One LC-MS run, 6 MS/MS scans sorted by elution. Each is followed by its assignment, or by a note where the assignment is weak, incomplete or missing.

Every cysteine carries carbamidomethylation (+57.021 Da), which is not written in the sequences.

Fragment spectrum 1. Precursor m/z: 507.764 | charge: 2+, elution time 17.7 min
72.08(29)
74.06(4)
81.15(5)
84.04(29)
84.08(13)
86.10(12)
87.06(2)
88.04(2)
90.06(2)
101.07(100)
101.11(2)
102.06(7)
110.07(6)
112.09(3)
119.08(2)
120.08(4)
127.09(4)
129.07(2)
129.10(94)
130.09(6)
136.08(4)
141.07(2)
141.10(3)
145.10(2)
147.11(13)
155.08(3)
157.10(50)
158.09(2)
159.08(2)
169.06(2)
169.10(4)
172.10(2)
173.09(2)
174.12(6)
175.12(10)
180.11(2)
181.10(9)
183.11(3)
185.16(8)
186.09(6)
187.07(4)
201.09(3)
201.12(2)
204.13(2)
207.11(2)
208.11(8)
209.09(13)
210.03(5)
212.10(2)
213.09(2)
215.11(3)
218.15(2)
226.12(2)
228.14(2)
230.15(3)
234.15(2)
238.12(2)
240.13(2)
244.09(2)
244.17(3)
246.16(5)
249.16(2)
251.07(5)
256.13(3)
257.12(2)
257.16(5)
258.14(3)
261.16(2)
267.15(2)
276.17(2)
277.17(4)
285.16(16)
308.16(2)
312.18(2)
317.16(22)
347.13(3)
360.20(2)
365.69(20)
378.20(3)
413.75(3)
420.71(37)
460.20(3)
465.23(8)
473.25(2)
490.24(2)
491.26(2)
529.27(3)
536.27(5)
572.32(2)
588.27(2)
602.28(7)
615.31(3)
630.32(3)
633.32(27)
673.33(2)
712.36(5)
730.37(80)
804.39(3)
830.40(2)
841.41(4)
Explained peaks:
101.07	Imm-Q
129.10	a2
730.37	y8
157.10	b2
420.71	y9-H2O^2
84.04	Imm-Q-NH3
72.08	Imm-V
633.32	y7
317.16	y7^2
365.69	y8^2
285.16	b3
84.08	Imm-K-NH3
147.11	y1
465.23	y5
130.09	y1-NH3
536.27	y6
712.36	y8-H2O
257.16	a3
169.10	internal-PA
841.41	y9-NH3
378.20	y4
615.31	y7-H2O
141.10	internal-PA-CO
256.13	internal-PAS
141.07	internal-AS-H2O
159.08	internal-AS
308.16	y7-H2O^2
228.14	internal-VQ
234.15	y2
267.15	b3-H2O
226.12	internal-QP
238.12	internal-PAS-H2O
101.11	Imm-K
Peptide candidates:
- GVQPPASGSSK	98%
Mods: none
Theoretical neutral mass: 1013.5142 Da
Share of listed intensity explained: 71%
Species: Porites lobata

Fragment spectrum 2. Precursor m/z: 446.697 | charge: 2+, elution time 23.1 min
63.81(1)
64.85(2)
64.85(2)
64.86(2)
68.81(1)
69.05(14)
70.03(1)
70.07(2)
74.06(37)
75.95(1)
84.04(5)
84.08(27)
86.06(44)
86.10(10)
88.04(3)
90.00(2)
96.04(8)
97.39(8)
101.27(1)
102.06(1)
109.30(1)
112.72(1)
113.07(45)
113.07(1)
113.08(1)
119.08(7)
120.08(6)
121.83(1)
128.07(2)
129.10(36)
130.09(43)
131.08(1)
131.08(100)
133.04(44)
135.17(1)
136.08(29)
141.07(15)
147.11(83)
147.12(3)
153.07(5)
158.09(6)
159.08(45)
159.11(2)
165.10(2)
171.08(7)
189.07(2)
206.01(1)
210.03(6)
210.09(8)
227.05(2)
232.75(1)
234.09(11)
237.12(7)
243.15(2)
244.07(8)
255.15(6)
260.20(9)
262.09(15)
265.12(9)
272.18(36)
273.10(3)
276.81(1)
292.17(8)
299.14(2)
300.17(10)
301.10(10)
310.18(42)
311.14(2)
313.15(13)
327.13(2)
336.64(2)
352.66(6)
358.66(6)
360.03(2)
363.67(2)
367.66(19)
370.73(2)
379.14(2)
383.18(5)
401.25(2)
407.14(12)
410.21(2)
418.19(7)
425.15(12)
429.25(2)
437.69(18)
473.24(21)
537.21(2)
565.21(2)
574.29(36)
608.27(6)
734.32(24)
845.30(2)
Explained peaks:
131.08	a2
147.11	y1
159.08	b2
133.04	Imm-C(cam)
130.09	y1-NH3
310.18	y2
74.06	Imm-T
574.29	y4
129.10	y1-H2O
136.08	Imm-Y
84.08	Imm-K-NH3
734.32	y5
473.24	y3
367.66	y5^2
437.69	prec-H2O^2
262.09	internal-TC
141.07	b2-H2O
407.14	internal-CTY-H2O
425.15	internal-CTY
234.09	internal-TC-CO
301.10	b3-H2O
265.12	internal-TY
244.07	internal-TC-H2O
292.17	y2-H2O
418.19	y6^2
237.12	internal-TY-CO
358.66	y5-H2O^2
299.14	internal-YY-CO
565.21	b5-H2O
327.13	internal-YY
Peptide candidates:
- GTCTYYK	98%
Mods: only the fixed ones
Theoretical neutral mass: 891.3797 Da
Share of listed intensity explained: 68%
Species: Porites lobata

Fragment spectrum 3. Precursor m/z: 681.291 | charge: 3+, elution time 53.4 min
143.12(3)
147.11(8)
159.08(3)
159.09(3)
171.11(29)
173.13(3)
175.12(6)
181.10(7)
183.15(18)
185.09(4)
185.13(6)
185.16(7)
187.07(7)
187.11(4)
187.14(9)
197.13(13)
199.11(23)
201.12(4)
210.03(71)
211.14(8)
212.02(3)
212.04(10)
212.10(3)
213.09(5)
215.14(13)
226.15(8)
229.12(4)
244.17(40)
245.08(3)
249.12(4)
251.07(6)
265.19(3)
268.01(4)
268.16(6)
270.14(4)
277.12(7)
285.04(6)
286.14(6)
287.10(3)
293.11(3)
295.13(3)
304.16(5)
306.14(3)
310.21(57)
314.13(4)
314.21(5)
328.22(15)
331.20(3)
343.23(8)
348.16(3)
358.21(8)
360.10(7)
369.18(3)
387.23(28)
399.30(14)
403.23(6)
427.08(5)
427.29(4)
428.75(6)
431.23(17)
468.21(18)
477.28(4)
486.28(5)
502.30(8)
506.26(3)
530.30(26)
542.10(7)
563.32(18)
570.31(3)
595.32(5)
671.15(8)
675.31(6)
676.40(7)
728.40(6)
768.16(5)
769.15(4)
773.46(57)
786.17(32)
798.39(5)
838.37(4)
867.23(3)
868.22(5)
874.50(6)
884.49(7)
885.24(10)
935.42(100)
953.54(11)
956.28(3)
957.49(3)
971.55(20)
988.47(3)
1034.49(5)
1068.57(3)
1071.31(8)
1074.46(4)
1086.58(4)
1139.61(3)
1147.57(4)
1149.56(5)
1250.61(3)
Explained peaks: none
Peptide candidates: no peptide assigned

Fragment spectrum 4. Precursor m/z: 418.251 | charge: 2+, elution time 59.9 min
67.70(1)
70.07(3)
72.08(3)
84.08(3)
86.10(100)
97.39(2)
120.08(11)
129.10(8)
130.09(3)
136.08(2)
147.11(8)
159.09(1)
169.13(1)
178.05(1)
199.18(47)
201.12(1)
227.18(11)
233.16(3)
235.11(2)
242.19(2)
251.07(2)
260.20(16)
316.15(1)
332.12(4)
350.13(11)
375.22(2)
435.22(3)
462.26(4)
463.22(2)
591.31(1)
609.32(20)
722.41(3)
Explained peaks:
86.10	Imm-L/I
199.18	a2
609.32	y5
260.20	y2
120.08	Imm-F
350.13	internal-FSD
227.18	b2
129.10	y1-H2O
147.11	y1
462.26	y4
332.12	internal-FSD-H2O
722.41	y6
130.09	y1-NH3
84.08	Imm-K-NH3
375.22	y3
463.22	internal-LFSD
242.19	y2-H2O
235.11	internal-FS
591.31	y5-H2O
316.15	internal-SDL
Peptide candidates:
- LLFSDLK	98%
Mods: none
Theoretical neutral mass: 834.4851 Da
Share of listed intensity explained: 91%

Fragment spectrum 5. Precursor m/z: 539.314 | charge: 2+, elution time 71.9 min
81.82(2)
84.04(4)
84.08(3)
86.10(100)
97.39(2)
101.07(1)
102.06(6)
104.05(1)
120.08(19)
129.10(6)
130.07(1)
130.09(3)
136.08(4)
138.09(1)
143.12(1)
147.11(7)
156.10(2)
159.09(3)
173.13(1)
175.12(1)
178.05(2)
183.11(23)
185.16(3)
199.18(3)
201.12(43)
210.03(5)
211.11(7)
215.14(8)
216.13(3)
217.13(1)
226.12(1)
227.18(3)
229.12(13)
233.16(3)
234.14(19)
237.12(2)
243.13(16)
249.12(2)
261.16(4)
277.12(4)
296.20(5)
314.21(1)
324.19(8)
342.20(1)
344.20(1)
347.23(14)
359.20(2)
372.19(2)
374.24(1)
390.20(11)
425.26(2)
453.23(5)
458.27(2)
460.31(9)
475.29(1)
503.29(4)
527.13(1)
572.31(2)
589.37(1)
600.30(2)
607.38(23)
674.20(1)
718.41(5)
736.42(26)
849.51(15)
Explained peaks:
86.10	Imm-L/I
201.12	a2
736.42	y6
607.38	y5
234.14	y2
120.08	Imm-F
243.13	internal-IE
849.51	y7
347.23	y3
229.12	b2
390.20	internal-IEF
460.31	y4
215.14	internal-IE-CO
324.19	b3-H2O
211.11	b2-H2O
147.11	y1
102.06	a1
129.10	y1-H2O
718.41	y6-H2O
453.23	b4-H2O
84.04	Imm-E-H2O
503.29	internal-IEFL
261.16	internal-FL
277.12	internal-EF
199.18	internal-LL-CO
84.08	Imm-K-NH3
130.09	y1-NH3
227.18	internal-LL
233.16	internal-FL-CO
216.13	y2-H2O
425.26	y7^2
600.30	b5-H2O
372.19	internal-IEF-H2O
249.12	internal-EF-CO
374.24	internal-FLL
314.21	a3
342.20	b3
589.37	y5-H2O
Peptide candidates:
- EVIEFLLSK	99%
Mods: none
Theoretical neutral mass: 1076.6118 Da
Share of listed intensity explained: 85%
Species: Porites lobata

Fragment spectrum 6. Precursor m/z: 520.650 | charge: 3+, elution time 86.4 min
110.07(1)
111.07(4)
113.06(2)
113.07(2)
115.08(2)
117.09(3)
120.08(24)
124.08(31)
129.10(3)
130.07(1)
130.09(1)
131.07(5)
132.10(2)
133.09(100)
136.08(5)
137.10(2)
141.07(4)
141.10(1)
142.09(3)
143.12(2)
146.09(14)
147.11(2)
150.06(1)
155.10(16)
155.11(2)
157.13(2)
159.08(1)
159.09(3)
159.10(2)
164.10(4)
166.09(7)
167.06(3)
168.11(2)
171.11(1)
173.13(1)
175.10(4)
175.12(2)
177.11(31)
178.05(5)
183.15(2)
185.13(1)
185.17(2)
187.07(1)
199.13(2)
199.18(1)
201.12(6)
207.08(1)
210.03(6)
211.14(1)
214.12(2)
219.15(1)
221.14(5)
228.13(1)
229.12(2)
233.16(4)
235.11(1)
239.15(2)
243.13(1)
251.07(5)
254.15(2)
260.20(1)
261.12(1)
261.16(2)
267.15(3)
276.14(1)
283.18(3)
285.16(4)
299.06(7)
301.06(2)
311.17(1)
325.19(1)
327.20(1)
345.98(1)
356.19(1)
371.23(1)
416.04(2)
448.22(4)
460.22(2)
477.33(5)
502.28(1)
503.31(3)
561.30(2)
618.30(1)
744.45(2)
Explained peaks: none
Peptide candidates: no confident match

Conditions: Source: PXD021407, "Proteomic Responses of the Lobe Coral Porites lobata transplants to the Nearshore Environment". The sample is from Porites lobata. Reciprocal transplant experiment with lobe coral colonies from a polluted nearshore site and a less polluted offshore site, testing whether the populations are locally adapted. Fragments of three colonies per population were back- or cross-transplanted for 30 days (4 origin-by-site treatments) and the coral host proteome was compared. Sample conditions: material: coral fragment; extract: host S9 post-mitochondrial protein fraction, tryptic digest. Cleaved with trypsin. The spectra come from Q Exactive, and fragmentation was by HCD.